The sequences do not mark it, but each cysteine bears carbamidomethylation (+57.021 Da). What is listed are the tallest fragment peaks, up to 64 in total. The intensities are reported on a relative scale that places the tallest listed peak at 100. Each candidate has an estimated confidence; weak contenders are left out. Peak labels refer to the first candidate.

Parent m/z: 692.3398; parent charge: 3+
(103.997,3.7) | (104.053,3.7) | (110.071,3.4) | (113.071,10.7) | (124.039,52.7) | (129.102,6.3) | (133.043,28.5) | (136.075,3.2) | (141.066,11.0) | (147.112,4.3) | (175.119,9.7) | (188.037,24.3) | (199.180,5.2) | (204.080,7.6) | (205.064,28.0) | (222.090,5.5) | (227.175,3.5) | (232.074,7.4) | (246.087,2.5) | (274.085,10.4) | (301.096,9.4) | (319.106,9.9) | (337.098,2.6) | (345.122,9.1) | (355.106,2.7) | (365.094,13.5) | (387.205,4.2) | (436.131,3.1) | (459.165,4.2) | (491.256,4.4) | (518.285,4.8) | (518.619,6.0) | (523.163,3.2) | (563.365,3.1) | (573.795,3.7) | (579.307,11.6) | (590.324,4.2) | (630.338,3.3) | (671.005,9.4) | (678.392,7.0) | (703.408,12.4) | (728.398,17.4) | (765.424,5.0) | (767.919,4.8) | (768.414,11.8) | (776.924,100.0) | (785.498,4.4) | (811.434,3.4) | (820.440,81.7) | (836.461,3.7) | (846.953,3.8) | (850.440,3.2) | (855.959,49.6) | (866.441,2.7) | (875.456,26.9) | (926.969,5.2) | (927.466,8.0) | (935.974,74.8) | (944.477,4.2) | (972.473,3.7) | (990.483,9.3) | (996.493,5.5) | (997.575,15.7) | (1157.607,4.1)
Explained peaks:
y1 +R	175.119
y5	491.256
y6 +V	590.324
y7 +I	703.408
y9 +GD	875.456
y10 +N[Deamidated]	990.483
y11²⁺ +R	573.795
y12²⁺ +I	630.338
y14²⁺ +PV	728.398
y15²⁺ +P	776.924
y16²⁺ +S	820.440
y17²⁺ +A	855.959
y18²⁺ +C	935.974
b2 +GM[Oxidation]	205.064
b3 +C	365.094
b4 +A	436.131
b5 +S	523.163
y10-H2O	972.473
y15-H2O²⁺	767.919
y15-NH3²⁺	768.414
y16-H2O²⁺	811.434
y17-H2O²⁺	846.953
y18-H2O²⁺	926.969
y18-NH3²⁺	927.466
b2-CH4SO	141.066
b3-CH4SO	301.096
b5-CH4SO	459.165
a3	337.098
parent-CH4SO³⁺	671.005
internal CA-CO	204.080
internal CA	232.074
internal CAS	319.106
internal PPVIR	563.365
internal PPVIRN[Deamidated]	678.392
imm. M	104.053
imm. C(cam)	133.043
Sequence: GM[Oxidation]CASPPVIRN[Deamidated]GDIVSSAAR - 99%
Molecular formula: C84H143N27O30S2 | Monoisotopic mass: 2073.9936 Da | Precursor error: +1.9 ppm | Bonds covered: 13 of 19 | Protein match: Coagulation factor XIII B chain (F13b, Q07968) | Position in protein: 523-542 | Residues the ladder does not order: G1-M2, P7-V8, G12-D13, S16-A19

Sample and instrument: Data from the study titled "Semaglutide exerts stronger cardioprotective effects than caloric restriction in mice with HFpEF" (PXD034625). The analysed material came from Mus musculus. Conditions of this sample: material: blood plasma. Digestion enzyme: trypsin. Frag. method: HCD.